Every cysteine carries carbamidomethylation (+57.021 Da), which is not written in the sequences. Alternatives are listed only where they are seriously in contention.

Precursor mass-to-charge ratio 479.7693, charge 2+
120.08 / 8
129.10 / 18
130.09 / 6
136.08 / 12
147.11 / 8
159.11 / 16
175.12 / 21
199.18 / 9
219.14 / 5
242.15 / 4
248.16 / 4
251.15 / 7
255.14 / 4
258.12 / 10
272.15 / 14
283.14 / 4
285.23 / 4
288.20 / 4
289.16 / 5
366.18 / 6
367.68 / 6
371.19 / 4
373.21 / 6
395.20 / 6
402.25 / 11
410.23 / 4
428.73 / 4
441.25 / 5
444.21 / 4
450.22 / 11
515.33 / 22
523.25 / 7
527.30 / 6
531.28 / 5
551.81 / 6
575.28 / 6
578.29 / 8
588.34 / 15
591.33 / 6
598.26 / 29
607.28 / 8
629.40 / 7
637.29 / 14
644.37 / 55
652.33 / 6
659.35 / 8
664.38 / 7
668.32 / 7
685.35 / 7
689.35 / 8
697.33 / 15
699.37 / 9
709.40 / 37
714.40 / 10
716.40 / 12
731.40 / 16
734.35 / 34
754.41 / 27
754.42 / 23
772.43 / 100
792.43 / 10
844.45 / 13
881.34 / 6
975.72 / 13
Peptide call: SVQELINR
Confidence: 99%
Modified residues: none
Elemental formula: C40H71N13O14
Monoisotopic mass: 957.5243 Da
Explained intensity: 33%
Observed mass: 957.524 Da
Assignments: y1 = 175.12 | y2 = 289.16 | y3 = 402.25 | y4 = 515.33 | y5 = 644.37 | y6 = 772.43 | b4 = 444.21 | y6-18 = 754.42 | a2 = 159.11

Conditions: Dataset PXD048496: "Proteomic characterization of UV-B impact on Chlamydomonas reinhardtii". Organism: Chlamydomonas reinhardtii. The sample: material: cells, membrane-enriched pellet; treatment: control (UV-B blocked); time: 16 h; medium: High Salt Medium. Digestion protease: trypsin. Acquisition instrument: Q Exactive HF.